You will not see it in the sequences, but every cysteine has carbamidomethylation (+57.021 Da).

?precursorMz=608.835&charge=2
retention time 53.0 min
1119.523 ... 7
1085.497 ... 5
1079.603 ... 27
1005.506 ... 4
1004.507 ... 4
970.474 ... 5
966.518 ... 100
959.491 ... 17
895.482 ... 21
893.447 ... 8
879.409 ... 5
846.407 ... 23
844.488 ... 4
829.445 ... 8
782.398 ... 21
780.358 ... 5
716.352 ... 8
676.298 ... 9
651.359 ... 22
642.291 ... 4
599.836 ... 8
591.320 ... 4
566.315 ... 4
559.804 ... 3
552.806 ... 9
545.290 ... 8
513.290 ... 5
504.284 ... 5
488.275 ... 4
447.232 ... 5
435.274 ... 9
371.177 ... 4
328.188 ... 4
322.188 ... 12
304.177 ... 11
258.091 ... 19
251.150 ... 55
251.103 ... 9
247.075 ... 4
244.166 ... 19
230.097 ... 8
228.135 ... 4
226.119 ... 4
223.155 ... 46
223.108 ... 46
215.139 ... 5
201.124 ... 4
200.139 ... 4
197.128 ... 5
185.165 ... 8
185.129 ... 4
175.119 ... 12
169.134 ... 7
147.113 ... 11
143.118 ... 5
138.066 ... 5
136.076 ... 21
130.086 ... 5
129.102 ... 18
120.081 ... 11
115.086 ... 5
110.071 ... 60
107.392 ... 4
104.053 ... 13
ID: HLAIMPHLER
ID confidence: 99%
Modifications: none
Molecular formula: C54H89N17O13S
Calculated monoisotopic mass: 1215.6546 Da
Bond coverage: 6 of 9
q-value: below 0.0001
Precursor neutral mass: 1215.655 Da
Labelled peaks:
Imm-M: 104.05
Imm-H: 110.07
y1: 175.12
int LA: 185.13
a2: 223.16
b2: 251.15
b3-H2O: 304.18
b3: 322.19
b4: 435.27
b5: 566.32
y5: 651.36
y6: 782.40
y7: 895.48
y8: 966.52
y9: 1079.60

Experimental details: The peptides result from digestion with trypsin. The peptide ions were fragmented by HCD; the mass spectrometer was Orbitrap Exploris 480.